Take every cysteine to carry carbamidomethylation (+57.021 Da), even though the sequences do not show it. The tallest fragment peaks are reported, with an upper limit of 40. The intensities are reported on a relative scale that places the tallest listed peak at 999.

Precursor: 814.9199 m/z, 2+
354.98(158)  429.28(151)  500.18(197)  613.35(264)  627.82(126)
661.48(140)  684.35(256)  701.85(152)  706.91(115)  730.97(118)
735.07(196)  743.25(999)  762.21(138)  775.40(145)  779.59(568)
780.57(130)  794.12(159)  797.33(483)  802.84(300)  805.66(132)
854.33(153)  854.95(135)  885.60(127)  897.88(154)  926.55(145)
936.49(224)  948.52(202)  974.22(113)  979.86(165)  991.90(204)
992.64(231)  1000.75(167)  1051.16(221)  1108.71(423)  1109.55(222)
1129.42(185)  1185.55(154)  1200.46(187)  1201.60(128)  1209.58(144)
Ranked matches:
1) DTVQCVELAIANPAK, probability 99%
Elemental formula: C69H117N19O24S
Theoretical neutral mass: 1627.8240 Da
Mass error: +0.8 ppm
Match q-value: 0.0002
From protein: NAD-dependent epimerase/dehydratase domain-containing protein (KP509_17G082800, A0A8T2SW21)
Position in protein: 361-375
Neutral mass: 1627.825 Da
Order taken from the database: D1-T2, V3-Q4, C5-V6, N12-K15
Ion assignments: 797.33 y8, 613.35 y6, 684.35 y7, 500.18 y5, 1200.46 b11, 1129.42 b10, 1185.55 y11, 429.28 y4, 926.55 y9, 1201.60 b11 iso1, 706.91 y13++

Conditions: Species sampled: Ceratopteris richardii. Conditions of this sample: run type: fraction series; material: frond extract; extract: native extract, size exclusion chromatography. The protease here was trypsin. Spectra from Orbitrap Fusion. Expect fragment mass errors of up to 0.5 m/z.